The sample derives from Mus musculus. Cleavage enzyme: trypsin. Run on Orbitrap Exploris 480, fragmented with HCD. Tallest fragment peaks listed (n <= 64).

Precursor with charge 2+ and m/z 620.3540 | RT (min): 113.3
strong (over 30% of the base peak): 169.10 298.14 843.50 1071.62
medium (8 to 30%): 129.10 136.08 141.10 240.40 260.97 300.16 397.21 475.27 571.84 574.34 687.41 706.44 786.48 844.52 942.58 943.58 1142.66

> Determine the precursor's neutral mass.
Computed: 1238.693 Da. Method: (m/z − 1.00728) × 2.

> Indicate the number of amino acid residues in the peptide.
12 residues in total.

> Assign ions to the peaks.
m/z 141.10: a(2)
m/z 169.10: b(2)
m/z 298.14: b(3)
m/z 300.16: int AEV
m/z 397.21: b(4)
m/z 475.27: y(4)
m/z 571.84: y(11)++
m/z 574.34: y(5)
m/z 687.41: y(6)
m/z 786.48: y(7)
m/z 843.50: y(8)
m/z 942.58: y(9)
m/z 1071.62: y(10)
m/z 1142.66: y(11)

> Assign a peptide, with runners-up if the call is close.
PAEVGVLVGKDR, firm

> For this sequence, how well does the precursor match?
The m/z should be 620.3564 in theory, so the error is -3.9 ppm.

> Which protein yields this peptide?
Profilin-1 (Pfn1, P62962), residues 45 to 56.

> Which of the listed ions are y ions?
y4, y5, y6, y7, y8, y9, y10 and y11.

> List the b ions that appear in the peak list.
b2, b3 and b4.